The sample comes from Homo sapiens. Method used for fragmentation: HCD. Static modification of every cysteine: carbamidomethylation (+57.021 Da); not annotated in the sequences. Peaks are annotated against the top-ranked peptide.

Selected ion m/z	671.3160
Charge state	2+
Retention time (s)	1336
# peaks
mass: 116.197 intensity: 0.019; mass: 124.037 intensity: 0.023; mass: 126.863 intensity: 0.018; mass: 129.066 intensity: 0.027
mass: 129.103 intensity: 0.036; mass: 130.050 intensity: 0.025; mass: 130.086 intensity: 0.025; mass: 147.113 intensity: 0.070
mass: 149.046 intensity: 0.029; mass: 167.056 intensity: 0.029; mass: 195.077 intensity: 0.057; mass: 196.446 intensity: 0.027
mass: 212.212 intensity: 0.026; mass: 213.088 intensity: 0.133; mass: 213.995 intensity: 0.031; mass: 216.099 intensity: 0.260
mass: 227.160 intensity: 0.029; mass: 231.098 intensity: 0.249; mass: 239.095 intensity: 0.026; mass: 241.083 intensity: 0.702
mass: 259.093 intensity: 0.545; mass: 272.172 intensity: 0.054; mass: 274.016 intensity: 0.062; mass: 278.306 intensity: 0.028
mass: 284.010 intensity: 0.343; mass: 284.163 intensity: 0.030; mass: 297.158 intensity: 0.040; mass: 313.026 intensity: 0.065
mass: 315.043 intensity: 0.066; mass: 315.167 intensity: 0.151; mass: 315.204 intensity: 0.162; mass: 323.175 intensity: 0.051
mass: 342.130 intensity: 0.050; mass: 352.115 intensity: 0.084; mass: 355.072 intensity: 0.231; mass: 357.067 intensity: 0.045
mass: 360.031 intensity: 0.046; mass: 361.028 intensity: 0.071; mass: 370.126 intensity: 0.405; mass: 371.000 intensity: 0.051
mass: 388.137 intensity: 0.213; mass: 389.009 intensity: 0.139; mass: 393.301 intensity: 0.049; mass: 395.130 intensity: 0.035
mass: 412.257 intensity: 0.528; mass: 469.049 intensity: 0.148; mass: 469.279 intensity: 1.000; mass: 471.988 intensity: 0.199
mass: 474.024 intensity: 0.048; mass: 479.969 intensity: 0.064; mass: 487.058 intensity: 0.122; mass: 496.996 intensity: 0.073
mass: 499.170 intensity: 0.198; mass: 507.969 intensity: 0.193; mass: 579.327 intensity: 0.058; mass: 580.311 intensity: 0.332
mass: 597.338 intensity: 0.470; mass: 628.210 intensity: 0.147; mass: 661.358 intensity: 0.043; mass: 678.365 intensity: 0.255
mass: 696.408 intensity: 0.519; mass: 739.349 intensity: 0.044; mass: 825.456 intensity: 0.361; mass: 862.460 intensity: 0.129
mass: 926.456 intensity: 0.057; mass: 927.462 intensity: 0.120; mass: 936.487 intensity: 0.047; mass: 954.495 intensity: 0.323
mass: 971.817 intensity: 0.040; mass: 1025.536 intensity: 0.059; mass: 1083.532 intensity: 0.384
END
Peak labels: 147.113 (y1), 315.204 (y3), 412.257 (y4), 469.279 (y5), 597.338 (y6), 696.408 (y7), 825.456 (y8), 954.495 (y9), 1083.532 (y10), 259.093 (b2), 388.137 (b3), 129.103 (y1-H2O), 130.086 (y1-NH3), 580.311 (y6-NH3), 936.487 (y9-H2O), 241.083 (b2-H2O), 370.126 (b3-H2O), 499.170 (b4-H2O), 628.210 (b5-H2O), 231.098 (a2), 323.175 (int GPPA)
Best candidate: EEEEEVQGPPAK
Match probability: 0.99
Modified residues: none
Molecular formula: C56H88N14O24
Calculated mass: 1340.6096 Da
Precursor error: +5.9 ppm
Explained intensity: 63%
Cleavages seen: 9 of 11
Protein's organism: Homo sapiens
Precursor neutral mass: 1340.617 Da